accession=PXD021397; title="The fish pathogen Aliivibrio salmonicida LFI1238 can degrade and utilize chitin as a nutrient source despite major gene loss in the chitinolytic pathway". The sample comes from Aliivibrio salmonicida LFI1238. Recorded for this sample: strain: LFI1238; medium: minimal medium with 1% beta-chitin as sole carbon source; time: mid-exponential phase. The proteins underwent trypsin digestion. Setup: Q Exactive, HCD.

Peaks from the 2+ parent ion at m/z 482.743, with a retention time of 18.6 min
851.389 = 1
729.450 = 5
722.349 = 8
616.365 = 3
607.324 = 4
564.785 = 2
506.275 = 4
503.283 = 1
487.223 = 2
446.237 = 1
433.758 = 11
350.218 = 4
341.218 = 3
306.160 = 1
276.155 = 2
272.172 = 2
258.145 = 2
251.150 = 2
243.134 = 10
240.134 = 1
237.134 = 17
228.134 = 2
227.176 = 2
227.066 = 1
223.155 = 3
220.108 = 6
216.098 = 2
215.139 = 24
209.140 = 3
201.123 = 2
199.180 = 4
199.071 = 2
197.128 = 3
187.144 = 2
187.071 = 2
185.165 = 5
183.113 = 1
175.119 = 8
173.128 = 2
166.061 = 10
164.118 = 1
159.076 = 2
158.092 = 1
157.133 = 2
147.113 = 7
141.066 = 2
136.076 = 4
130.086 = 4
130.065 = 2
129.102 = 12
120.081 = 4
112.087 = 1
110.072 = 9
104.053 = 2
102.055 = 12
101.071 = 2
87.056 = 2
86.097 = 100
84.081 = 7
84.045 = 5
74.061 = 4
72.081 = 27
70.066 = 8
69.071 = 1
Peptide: LEDTSIMR
Confidence: 99%
Close rivals: none close
Intensity explained: 48% | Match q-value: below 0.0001 | Source protein: Multidrug transporter, HlyD family (VSAL_I0090, B6EP36) | Species: Aliivibrio salmonicida | Observed mass: 963.471 Da
Explained peaks:
imm L/I: 86.097
a2: 215.139
imm E: 102.055
b2: 243.134
y6: 722.349
y1: 175.119
imm E-H2O: 84.045
imm T: 74.061
y4: 506.275
y5: 607.324
internal-SI-CO: 173.128
internal-SI: 201.123
imm M: 104.053
y2: 306.160
y7: 851.389
imm R-NH3: 112.087
y1-NH3: 158.092
internal-SI-H2O: 183.113
Another precursor seems to contribute: VHIINLEK, 2+, precursor 483.29. Ions: y1 147.113, b2 237.134, y2 276.155, b3 350.218, y4 503.283, y5 616.365, y6 729.450